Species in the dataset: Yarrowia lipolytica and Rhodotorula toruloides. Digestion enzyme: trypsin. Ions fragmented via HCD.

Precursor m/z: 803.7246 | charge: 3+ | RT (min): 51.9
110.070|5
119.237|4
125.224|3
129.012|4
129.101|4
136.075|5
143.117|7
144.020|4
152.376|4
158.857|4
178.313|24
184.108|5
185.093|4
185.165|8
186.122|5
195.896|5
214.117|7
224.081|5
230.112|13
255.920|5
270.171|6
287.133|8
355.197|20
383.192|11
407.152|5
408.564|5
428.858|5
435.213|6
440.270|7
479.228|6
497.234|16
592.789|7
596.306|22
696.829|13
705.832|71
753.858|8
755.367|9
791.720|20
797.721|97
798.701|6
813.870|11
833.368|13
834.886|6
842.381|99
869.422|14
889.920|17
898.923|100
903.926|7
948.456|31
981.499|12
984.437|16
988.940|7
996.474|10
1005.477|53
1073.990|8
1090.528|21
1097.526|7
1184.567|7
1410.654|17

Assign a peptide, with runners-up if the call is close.
QTGINVLGTDPESIDNAEDRHK
Reliability: very high

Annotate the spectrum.
898.923 y(16)++, 842.381 y(15)++, 797.721 precursor-H2O+++, 705.832 y(12)++, 1005.477 y(18)++, 948.456 y(17)++, 596.306 b(6)-NH3, 1090.528 y(20)++, 1410.654 y(12), 889.920 y(16)-H2O++, 497.234 b(5)-NH3, 984.437 y(8), 869.422 y(7), 833.368 y(15)-H2O++, 696.829 y(12)-H2O++, 230.112 b(2), 981.499 b(10)-H2O, 813.870 y(14)++, 383.192 b(4)-NH3, 996.474 y(18)-H2O++, 755.367 y(6), 287.133 b(3), 440.270 y(3), 592.789 y(10)++, 1097.526 y(9), 214.117 int. NV, 1184.567 y(10), 435.213 y(7)++, 110.070 imm. H, 186.122 int. NV-CO, 129.101 y(1)-H2O

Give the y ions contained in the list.
y3, y6, y7, y8, y9, y10, y12, y14, y15, y16, y17, y18 and y20.

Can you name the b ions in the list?
b2 and b3.